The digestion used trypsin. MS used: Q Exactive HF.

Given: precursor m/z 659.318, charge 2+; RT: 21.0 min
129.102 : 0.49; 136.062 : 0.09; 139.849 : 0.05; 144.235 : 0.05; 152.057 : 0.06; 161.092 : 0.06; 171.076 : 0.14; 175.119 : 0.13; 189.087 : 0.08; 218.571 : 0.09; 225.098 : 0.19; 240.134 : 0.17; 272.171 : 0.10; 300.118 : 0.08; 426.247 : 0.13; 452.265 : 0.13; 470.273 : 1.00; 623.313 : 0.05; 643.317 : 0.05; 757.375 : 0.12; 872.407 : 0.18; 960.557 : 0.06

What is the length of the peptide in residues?
The peptide is 12 residues long.

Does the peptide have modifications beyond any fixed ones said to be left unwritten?
No, nothing to report.

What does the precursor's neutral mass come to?
It is 1316.621 Da, since (m/z − 1.00728) × 2 gives that value.

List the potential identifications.
STEKDATDPTPR
Conf.: 99%

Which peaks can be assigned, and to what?
m/z 175.12: y1
m/z 272.17: y2
m/z 470.27: y4
m/z 757.38: y7
m/z 872.41: y8
m/z 189.09: b2
m/z 452.27: y4-H2O
m/z 171.08: b2-H2O
m/z 300.12: b3-H2O
m/z 161.09: a2